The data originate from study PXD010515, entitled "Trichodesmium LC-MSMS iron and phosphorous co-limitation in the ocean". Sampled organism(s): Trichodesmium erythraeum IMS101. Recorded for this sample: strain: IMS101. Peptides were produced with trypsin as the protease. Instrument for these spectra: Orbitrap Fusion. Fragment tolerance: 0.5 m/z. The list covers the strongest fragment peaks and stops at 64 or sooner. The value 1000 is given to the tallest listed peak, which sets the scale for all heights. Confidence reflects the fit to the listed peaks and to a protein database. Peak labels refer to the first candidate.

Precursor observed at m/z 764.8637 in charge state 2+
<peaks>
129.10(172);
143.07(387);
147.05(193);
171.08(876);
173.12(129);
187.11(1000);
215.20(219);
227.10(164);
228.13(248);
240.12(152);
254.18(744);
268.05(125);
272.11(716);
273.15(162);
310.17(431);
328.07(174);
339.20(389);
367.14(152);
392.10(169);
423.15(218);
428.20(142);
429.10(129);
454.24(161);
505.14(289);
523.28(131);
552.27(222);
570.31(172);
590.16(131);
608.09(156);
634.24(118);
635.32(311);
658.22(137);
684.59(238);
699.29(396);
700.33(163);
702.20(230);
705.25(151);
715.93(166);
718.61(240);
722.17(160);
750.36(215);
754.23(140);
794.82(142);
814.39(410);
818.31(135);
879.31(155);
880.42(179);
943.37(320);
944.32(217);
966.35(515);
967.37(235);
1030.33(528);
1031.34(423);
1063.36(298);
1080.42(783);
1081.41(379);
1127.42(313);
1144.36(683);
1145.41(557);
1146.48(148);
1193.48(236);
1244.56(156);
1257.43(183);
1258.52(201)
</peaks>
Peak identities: y1-18 = 129.10, a2 = 143.07, y1 = 147.05, b2 = 171.08, b3-18 = 254.18, b3 = 272.11, y2 = 310.17, b4-18 = 367.14, y3 = 423.15, y4 = 552.27, y5 = 699.29, y5+i = 700.33, y6 = 814.39, y7 = 943.37, y7+i = 944.32, y8 = 1030.33, y8+i = 1031.34, y9 = 1144.36, y9+i = 1145.41, y10 = 1257.43
Likeliest peptide: VATLNSEDM(+15.99)EIYK, almost certain, 99%
Modified residues: oxidation on M9 | Calculated mass: 1527.7127 Da | Precursor error: +0.1 ppm | Share of listed intensity explained: 44% | Backbone bonds with an ion: 11 of 12 | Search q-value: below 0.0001 | Protein: Sulfotransferase (Tery_1486, Q115Q0) | Protein positions: 205-217 | Species: Trichodesmium erythraeum | Precursor neutral mass: 1527.713 Da